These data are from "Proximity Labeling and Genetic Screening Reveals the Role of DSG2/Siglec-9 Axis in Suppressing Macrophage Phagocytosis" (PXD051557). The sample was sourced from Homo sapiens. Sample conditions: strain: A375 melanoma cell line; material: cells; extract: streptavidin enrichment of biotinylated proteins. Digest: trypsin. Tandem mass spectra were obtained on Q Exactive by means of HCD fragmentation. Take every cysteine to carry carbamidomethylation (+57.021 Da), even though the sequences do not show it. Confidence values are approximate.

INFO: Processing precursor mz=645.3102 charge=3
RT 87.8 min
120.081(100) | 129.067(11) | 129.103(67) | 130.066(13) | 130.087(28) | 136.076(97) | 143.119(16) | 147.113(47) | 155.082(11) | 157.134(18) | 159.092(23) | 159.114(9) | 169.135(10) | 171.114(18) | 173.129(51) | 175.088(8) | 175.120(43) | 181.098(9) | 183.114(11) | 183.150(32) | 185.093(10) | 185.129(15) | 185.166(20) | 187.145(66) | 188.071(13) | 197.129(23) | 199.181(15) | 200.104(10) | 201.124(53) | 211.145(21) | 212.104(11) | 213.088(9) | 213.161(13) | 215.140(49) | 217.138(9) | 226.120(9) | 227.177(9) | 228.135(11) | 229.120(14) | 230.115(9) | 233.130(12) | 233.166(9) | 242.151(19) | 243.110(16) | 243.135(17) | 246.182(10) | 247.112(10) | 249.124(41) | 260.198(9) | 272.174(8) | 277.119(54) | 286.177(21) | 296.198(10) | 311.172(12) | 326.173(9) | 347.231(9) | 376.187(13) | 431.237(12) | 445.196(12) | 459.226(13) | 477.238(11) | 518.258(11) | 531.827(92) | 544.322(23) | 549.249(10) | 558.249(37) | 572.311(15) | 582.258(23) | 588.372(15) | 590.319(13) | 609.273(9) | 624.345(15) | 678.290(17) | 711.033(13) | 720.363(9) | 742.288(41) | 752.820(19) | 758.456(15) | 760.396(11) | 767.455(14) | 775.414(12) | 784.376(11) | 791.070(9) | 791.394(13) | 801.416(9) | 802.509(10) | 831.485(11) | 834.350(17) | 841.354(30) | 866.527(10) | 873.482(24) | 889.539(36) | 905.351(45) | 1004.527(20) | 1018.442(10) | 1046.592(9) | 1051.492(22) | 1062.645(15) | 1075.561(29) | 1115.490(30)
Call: FEVTLQTPLYCSM[Oxidation]NSK (secure, 99%)
Chemical formula: C84H132N20O28S2; Theoretical neutral mass: 1932.8961 Da; Precursor error: +6.5 ppm; Intensity explained: 37%; Backbone bonds with an ion: 10 of 15; Source protein: CD109 antigen (CD109, Q6YHK3); Location: 229-244; Neutral mass: 1932.909 Da; Stretches of unproven order: F1-E2, Q6-T7, S12-S15
Peak labels: 120.081 [imm F], 129.103 [y1-H2O], 130.087 [y1-NH3], 136.076 [imm Y], 147.113 [y1], 249.124 [a2], 277.119 [b2], 376.187 [b3], 459.226 [b4-H2O], 477.238 [b4], 518.258 [y5-CH4SO], 549.249 [y9-H2O++], 558.249 [y9++], 572.311 [b5-H2O], 582.258 [y5], 590.319 [b5], 678.290 [y6-CH4SO], 742.288 [y6], 801.416 [b7-H2O], 841.354 [y7-CH4SO], 905.351 [y7], 1018.442 [y8], 1051.492 [y9-CH4SO], 1115.490 [y9]